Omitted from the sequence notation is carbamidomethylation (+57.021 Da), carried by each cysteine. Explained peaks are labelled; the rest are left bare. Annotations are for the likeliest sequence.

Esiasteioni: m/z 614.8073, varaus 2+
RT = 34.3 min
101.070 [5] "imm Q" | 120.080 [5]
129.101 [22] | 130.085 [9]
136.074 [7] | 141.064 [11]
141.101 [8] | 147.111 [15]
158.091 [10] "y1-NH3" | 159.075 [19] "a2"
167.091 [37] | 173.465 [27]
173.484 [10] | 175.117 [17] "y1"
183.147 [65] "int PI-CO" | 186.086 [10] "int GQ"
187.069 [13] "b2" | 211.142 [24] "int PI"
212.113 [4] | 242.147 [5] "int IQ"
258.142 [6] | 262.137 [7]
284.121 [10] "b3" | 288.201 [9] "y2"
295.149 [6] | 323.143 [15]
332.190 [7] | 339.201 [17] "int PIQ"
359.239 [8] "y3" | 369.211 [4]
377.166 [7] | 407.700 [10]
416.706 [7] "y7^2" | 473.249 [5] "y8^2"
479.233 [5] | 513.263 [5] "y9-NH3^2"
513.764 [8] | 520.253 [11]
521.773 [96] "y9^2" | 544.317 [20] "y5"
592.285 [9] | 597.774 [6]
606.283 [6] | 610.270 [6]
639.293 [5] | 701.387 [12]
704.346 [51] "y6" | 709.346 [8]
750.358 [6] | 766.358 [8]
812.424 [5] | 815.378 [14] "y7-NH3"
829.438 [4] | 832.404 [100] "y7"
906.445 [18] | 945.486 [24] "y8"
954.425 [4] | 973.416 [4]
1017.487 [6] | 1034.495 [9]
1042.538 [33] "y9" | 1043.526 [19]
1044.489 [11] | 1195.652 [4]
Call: GEPIQCGQAIR
How sure: very high, 99%
Modified residues: only the fixed ones; Explained intensity: 59%; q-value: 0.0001; Precursor neutral mass: 1227.600 Da; Order not fixed by the main ion series: G1-E2, G7-Q8

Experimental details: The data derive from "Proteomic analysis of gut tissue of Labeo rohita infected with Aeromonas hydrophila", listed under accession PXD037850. Source organism: Labeo rohita. The protease here was trypsin. Instrument: Orbitrap Fusion (fragmentation by HCD).